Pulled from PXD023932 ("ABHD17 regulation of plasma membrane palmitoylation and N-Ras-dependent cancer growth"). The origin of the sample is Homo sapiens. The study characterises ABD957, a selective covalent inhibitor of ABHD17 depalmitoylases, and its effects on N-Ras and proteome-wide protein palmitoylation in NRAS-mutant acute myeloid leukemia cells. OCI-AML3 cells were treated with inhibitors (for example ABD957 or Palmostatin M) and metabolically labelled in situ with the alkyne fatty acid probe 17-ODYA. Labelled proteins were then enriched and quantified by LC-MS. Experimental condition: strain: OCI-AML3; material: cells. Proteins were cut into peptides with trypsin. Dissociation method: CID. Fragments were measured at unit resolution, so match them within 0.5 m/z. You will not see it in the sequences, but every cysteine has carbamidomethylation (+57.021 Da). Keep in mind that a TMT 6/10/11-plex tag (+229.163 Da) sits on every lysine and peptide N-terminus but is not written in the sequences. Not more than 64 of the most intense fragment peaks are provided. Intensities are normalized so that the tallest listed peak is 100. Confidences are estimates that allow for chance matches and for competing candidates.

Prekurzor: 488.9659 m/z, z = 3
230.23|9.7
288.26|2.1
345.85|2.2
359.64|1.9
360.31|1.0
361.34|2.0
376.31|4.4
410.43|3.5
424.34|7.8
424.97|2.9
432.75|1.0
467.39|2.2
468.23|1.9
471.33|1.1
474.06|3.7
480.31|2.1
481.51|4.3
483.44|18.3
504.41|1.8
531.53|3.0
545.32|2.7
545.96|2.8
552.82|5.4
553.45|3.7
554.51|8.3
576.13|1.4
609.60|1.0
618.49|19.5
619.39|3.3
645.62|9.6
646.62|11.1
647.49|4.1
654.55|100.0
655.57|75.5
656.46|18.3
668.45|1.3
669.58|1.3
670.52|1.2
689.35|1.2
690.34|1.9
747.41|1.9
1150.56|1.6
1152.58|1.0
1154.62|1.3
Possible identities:
  FQIEAAISK, probability 0.75
Precursor neutral mass: 1463.876 Da
Matched peaks:
376.31: y1
424.34: y6^2
483.44: precursor-H2O^3
618.49: b3
619.39: b3+i